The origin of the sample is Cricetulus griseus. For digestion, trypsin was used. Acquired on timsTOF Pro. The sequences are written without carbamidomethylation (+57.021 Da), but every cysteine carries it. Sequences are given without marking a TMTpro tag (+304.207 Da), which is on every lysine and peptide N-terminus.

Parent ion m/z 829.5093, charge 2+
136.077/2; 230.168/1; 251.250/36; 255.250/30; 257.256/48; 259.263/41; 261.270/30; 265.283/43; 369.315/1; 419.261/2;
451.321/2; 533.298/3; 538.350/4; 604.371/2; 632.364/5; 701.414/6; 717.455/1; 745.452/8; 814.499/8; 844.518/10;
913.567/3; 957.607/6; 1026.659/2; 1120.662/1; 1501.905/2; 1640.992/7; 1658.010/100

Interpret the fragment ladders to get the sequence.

The 2+ precursor at m/z 829.5093 corresponds to a neutral mass of 1657.004 Da.

y series, read from the C-terminus, starting from water plus a proton (19.018):
y1 451.321: +432.303 = K(+304.21)
y2 538.350: +87.029 = S
y3 701.414: +163.064 = Y
y4 814.499: +113.085 = L/I
y5 913.567: +99.068 = V
y6 1026.659: +113.092 = L/I
From the last y ion to the whole peptide (MH+): 631.35 = a stretch that the mass alone does not identify

In the b series, reading runs from the N-terminus and begins at a proton (1.007):
b1 419.261: +418.254 = N with the terminal +304.21
b2 533.298: +114.037 = N
b3 632.364: +99.066 = V
b4 745.452: +113.088 = L/I
b5 844.518: +99.066 = V
b6 957.607: +113.089 = L/I
b7 1120.662: +163.055 = Y
Last b ion to whole peptide (MH+, less water): 519.34 = a gap that fits K(+304.21) + S (order open)

Peptide match NNVLVLYSK; calc. mass 1657.006 Da. Caveat: nothing in these steps tells L from I.

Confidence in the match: confident
Interpreted peaks:
| m/z | ion |
|---|---|
| 136.077 | imm Y |
| 419.261 | b1 |
| 451.321 | y1 |
| 533.298 | b2 |
| 538.350 | y2 |
| 604.371 | a3 |
| 632.364 | b3 |
| 701.414 | y3 |
| 717.455 | a4 |
| 745.452 | b4 |
| 814.499 | y4 |
| 844.518 | b5 |
| 913.567 | y5 |
| 957.607 | b6 |
| 1026.659 | y6 |
| 1120.662 | b7 |
| 1658.010 | p |